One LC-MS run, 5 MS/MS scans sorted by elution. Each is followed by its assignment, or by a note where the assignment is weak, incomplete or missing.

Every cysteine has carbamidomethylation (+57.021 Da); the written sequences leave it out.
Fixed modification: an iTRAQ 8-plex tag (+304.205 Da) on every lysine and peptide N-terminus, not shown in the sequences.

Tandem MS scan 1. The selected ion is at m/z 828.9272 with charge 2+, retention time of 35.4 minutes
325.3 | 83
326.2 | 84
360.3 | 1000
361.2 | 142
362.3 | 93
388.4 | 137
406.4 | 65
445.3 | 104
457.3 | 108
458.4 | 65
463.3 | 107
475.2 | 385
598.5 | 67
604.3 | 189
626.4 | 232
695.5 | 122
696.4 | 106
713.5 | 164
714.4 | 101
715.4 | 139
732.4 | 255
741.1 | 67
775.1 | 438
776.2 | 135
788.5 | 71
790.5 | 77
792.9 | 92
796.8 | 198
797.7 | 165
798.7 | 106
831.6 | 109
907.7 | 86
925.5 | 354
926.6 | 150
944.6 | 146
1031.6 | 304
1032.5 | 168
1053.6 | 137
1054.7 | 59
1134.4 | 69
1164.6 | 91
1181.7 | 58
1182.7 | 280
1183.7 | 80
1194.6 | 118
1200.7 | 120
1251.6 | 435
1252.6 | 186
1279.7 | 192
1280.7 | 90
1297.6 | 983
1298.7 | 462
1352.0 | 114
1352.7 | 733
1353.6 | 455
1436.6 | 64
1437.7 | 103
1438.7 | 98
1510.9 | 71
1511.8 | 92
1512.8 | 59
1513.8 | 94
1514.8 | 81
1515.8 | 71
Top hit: TGYSLVQEN[+0.9840]GQR - confident, 99%
Intensity explained: 61%
Peak assignments:
325.3 | 83 [n/a]
326.2 | 84 [n/a]
360.3 | 1000 [y3+]
361.2 | 142 [y3+ 13C]
362.3 | 93 [n/a]
388.4 | 137 [n/a]
406.4 | 65 [b1+]
445.3 | 104 [b2-H2O+]
457.3 | 108 [y4-H2O+]
458.4 | 65 [n/a]
463.3 | 107 [b2+]
475.2 | 385 [y4+]
598.5 | 67 [a3+]
604.3 | 189 [y5+]
626.4 | 232 [b3+]
695.5 | 122 [b4-H2O+]
696.4 | 106 [n/a]
713.5 | 164 [b4+]
714.4 | 101 [n/a]
715.4 | 139 [y6-NH3+]
732.4 | 255 [y6+]
741.1 | 67 [n/a]
775.1 | 438 [n/a]
776.2 | 135 [n/a]
788.5 | 71 [n/a]
790.5 | 77 [n/a]
792.9 | 92 [n/a]
796.8 | 198 [n/a]
797.7 | 165 [n/a]
798.7 | 106 [n/a]
831.6 | 109 [n/a]
907.7 | 86 [n/a]
925.5 | 354 [b6+]
926.6 | 150 [b6+ 13C]
944.6 | 146 [y8+]
1031.6 | 304 [y9+]
1032.5 | 168 [y9+ 13C]
1053.6 | 137 [b7+]
1054.7 | 59 [b7+ 13C]
1134.4 | 69 [n/a]
1164.6 | 91 [b8-H2O+]
1181.7 | 58 [n/a]
1182.7 | 280 [b8+]
1183.7 | 80 [b8+ 13C]
1194.6 | 118 [y10+]
1200.7 | 120 [n/a]
1251.6 | 435 [y11+]
1252.6 | 186 [y11+ 13C]
1279.7 | 192 [b9-H2O+]
1280.7 | 90 [n/a]
1297.6 | 983 [b9+]
1298.7 | 462 [b9+ 13C]
1352.0 | 114 [n/a]
1352.7 | 733 [n/a]
1353.6 | 455 [n/a]
1436.6 | 64 [n/a]
1437.7 | 103 [n/a]
1438.7 | 98 [n/a]
1510.9 | 71 [n/a]
1511.8 | 92 [n/a]
1512.8 | 59 [n/a]
1513.8 | 94 [n/a]
1514.8 | 81 [n/a]
1515.8 | 71 [n/a]

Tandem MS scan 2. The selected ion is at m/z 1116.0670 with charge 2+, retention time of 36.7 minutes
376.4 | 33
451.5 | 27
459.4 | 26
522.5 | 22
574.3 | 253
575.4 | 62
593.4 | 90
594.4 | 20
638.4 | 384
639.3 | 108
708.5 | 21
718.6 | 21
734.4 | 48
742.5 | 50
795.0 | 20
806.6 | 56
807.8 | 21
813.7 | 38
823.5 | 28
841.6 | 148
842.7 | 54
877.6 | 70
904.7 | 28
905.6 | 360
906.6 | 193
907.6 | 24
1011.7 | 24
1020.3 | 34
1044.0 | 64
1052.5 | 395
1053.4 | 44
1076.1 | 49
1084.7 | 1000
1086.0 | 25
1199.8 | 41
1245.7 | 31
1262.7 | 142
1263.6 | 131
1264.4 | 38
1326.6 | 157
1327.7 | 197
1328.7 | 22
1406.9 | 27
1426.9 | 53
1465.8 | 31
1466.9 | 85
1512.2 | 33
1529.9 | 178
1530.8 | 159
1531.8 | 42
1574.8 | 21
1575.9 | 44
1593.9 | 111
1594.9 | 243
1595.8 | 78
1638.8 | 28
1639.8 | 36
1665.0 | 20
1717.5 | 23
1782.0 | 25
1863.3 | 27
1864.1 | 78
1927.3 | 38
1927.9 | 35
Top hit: AM[+15.9949]DPAVPNM[+31.9898]MIDAAK - tentative, 50% / AM[+15.9949]DPAVPNMM[+31.9898]IDAAK - tentative, 40%
Localization is not certain.
Peak assignments for the leading candidate:
376.4 | 33 [b1+]
451.5 | 27 [y1+]
459.4 | 26 [n/a]
522.5 | 22 [y2+]
574.3 | 253 [n/a]
575.4 | 62 [n/a]
593.4 | 90 [y3+]
594.4 | 20 [y3+ 13C]
638.4 | 384 [b3+]
639.3 | 108 [b3+ 13C]
708.5 | 21 [y4+]
718.6 | 21 [n/a]
734.4 | 48 [n/a]
742.5 | 50 [n/a]
795.0 | 20 [n/a]
806.6 | 56 [b5+]
807.8 | 21 [n/a]
813.7 | 38 [n/a]
823.5 | 28 [n/a]
841.6 | 148 [n/a]
842.7 | 54 [n/a]
877.6 | 70 [a6+]
904.7 | 28 [n/a]
905.6 | 360 [b6+]
906.6 | 193 [b6+ 13C]
907.6 | 24 [n/a]
1011.7 | 24 [n/a]
1020.3 | 34 [n/a]
1044.0 | 64 [n/a]
1052.5 | 395 [n/a]
1053.4 | 44 [n/a]
1076.1 | 49 [n/a]
1084.7 | 1000 [n/a]
1086.0 | 25 [n/a]
1199.8 | 41 [n/a]
1245.7 | 31 [n/a]
1262.7 | 142 [b9-NH3+]
1263.6 | 131 [b9-NH3+ 13C]
1264.4 | 38 [n/a]
1326.6 | 157 [y9+]
1327.7 | 197 [n/a]
1328.7 | 22 [n/a]
1406.9 | 27 [n/a]
1426.9 | 53 [n/a]
1465.8 | 31 [n/a]
1466.9 | 85 [n/a]
1512.2 | 33 [n/a]
1529.9 | 178 [n/a]
1530.8 | 159 [n/a]
1531.8 | 42 [n/a]
1574.8 | 21 [n/a]
1575.9 | 44 [y12-H2O+]
1593.9 | 111 [y12+]
1594.9 | 243 [n/a]
1595.8 | 78 [n/a]
1638.8 | 28 [b12+]
1639.8 | 36 [b12+ 13C]
1665.0 | 20 [n/a]
1717.5 | 23 [n/a]
1782.0 | 25 [n/a]
1863.3 | 27 [n/a]
1864.1 | 78 [n/a]
1927.3 | 38 [n/a]
1927.9 | 35 [n/a]

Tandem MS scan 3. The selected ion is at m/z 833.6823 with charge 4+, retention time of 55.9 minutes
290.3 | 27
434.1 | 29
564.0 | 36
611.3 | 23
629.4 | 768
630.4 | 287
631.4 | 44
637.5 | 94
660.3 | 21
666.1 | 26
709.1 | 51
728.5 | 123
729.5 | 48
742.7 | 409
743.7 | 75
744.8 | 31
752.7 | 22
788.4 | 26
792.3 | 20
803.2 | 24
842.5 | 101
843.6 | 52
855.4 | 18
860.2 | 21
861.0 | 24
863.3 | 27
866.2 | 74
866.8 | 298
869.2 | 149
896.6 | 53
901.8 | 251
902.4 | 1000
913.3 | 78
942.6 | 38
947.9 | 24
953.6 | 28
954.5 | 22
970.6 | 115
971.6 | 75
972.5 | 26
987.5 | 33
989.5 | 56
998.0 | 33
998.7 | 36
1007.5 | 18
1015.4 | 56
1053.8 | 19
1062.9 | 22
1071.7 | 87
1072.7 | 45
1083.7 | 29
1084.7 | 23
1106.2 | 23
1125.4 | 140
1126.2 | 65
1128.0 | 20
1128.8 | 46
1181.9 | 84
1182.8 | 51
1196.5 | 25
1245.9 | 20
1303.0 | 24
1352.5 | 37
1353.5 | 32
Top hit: EKPYFPIP[+15.9949]EDCTFIQNVPLEDR - tentative, 55% / EKPYFP[+15.9949]IPEDCTFIQNVPLEDR - doubtful, 10% / other - doubtful, 35%
Localization is not certain.
Peak assignments for the leading candidate:
290.3 | 27 [y2+]
434.1 | 29 [n/a]
564.0 | 36 [b4++]
611.3 | 23 [n/a]
629.4 | 768 [y5+]
630.4 | 287 [y5+ 13C]
631.4 | 44 [n/a]
637.5 | 94 [b5++]
660.3 | 21 [n/a]
666.1 | 26 [n/a]
709.1 | 51 [n/a]
728.5 | 123 [y6+]
729.5 | 48 [y6+ 13C]
742.7 | 409 [b7++]
743.7 | 75 [n/a]
744.8 | 31 [n/a]
752.7 | 22 [n/a]
788.4 | 26 [n/a]
792.3 | 20 [n/a]
803.2 | 24 [n/a]
842.5 | 101 [y7+]
843.6 | 52 [y7+ 13C]
855.4 | 18 [n/a]
860.2 | 21 [n/a]
861.0 | 24 [n/a]
863.3 | 27 [n/a]
866.2 | 74 [n/a]
866.8 | 298 [b2+]
869.2 | 149 [n/a]
896.6 | 53 [n/a]
901.8 | 251 [n/a]
902.4 | 1000 [n/a]
913.3 | 78 [n/a]
942.6 | 38 [n/a]
947.9 | 24 [n/a]
953.6 | 28 [y8-NH3+]
954.5 | 22 [n/a]
970.6 | 115 [y8+]
971.6 | 75 [y8+ 13C]
972.5 | 26 [n/a]
987.5 | 33 [n/a]
989.5 | 56 [n/a]
998.0 | 33 [n/a]
998.7 | 36 [n/a]
1007.5 | 18 [n/a]
1015.4 | 56 [n/a]
1053.8 | 19 [n/a]
1062.9 | 22 [n/a]
1071.7 | 87 [n/a]
1072.7 | 45 [n/a]
1083.7 | 29 [y9+]
1084.7 | 23 [y9+ 13C]
1106.2 | 23 [n/a]
1125.4 | 140 [b13++]
1126.2 | 65 [n/a]
1128.0 | 20 [n/a]
1128.8 | 46 [n/a]
1181.9 | 84 [b14++]
1182.8 | 51 [n/a]
1196.5 | 25 [n/a]
1245.9 | 20 [n/a]
1303.0 | 24 [n/a]
1352.5 | 37 [n/a]
1353.5 | 32 [n/a]

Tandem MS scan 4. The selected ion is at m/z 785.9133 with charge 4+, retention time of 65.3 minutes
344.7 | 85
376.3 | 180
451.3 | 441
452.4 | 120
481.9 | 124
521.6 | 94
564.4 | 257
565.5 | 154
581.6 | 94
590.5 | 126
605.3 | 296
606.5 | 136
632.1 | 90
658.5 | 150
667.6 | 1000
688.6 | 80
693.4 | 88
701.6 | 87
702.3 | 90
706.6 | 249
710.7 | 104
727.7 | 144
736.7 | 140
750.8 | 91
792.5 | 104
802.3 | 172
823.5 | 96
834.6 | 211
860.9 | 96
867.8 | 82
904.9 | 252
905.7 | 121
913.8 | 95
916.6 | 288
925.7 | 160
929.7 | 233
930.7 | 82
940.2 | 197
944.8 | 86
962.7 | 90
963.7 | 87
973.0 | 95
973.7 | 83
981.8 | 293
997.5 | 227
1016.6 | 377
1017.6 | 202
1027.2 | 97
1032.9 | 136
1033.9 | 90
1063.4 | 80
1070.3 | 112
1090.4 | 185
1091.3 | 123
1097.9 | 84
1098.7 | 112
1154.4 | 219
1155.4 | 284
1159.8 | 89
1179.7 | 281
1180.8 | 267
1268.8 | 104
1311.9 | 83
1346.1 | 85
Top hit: ATGATQQDANASSLLDIYSFW[+31.9898]LK - fairly confident, 85% / other - doubtful, 15%
Intensity explained: 53%; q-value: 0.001
Peak assignments:
344.7 | 85 [n/a]
376.3 | 180 [b1+]
451.3 | 441 [y1+]
452.4 | 120 [y1+ 13C]
481.9 | 124 [n/a]
521.6 | 94 [n/a]
564.4 | 257 [y2+]
565.5 | 154 [n/a]
581.6 | 94 [n/a]
590.5 | 126 [y6++]
605.3 | 296 [b4+]
606.5 | 136 [n/a]
632.1 | 90 [n/a]
658.5 | 150 [b11-H2O++]
667.6 | 1000 [b11++]
688.6 | 80 [b5-H2O+]
693.4 | 88 [n/a]
701.6 | 87 [n/a]
702.3 | 90 [n/a]
706.6 | 249 [b5+]
710.7 | 104 [n/a]
727.7 | 144 [n/a]
736.7 | 140 [n/a]
750.8 | 91 [n/a]
792.5 | 104 [n/a]
802.3 | 172 [n/a]
823.5 | 96 [n/a]
834.6 | 211 [b6+]
860.9 | 96 [y11++]
867.8 | 82 [n/a]
904.9 | 252 [n/a]
905.7 | 121 [n/a]
913.8 | 95 [n/a]
916.6 | 288 [n/a]
925.7 | 160 [n/a]
929.7 | 233 [y4+]
930.7 | 82 [y4+ 13C]
940.2 | 197 [y13++]
944.8 | 86 [n/a]
962.7 | 90 [b7+]
963.7 | 87 [n/a]
973.0 | 95 [n/a]
973.7 | 83 [n/a]
981.8 | 293 [b17++]
997.5 | 227 [n/a]
1016.6 | 377 [y5+]
1017.6 | 202 [y5+ 13C]
1027.2 | 97 [n/a]
1032.9 | 136 [y15++]
1033.9 | 90 [n/a]
1063.4 | 80 [n/a]
1070.3 | 112 [n/a]
1090.4 | 185 [y16++]
1091.3 | 123 [n/a]
1097.9 | 84 [n/a]
1098.7 | 112 [n/a]
1154.4 | 219 [y17++]
1155.4 | 284 [n/a]
1159.8 | 89 [n/a]
1179.7 | 281 [y6+]
1180.8 | 267 [n/a]
1268.8 | 104 [y19++]
1311.9 | 83 [n/a]
1346.1 | 85 [n/a]

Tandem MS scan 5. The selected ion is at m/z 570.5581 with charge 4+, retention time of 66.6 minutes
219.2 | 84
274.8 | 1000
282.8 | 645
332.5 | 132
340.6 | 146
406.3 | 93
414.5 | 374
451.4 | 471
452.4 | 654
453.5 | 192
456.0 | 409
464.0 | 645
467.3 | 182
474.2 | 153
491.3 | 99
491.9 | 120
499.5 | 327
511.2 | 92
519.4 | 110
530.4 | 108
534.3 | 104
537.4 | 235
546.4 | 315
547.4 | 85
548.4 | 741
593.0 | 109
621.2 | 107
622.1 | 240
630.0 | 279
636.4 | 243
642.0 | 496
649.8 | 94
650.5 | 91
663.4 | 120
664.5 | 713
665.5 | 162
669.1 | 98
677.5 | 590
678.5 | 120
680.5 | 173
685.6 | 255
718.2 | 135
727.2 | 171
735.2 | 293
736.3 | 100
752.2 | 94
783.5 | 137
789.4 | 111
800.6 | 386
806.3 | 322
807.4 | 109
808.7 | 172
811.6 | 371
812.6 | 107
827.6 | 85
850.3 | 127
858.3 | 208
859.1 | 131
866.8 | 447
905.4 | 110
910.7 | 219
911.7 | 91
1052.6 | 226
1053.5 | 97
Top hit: unknown

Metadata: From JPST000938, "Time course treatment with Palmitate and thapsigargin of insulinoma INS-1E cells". Biological source: Rattus rattus. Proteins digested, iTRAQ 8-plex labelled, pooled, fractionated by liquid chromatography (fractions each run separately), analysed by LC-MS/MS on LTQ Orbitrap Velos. Protease: trypsin. The instrument in this experiment was LTQ Orbitrap Velos; ions were fragmented by CID. MS2 resolution: low (0.5 m/z tolerance).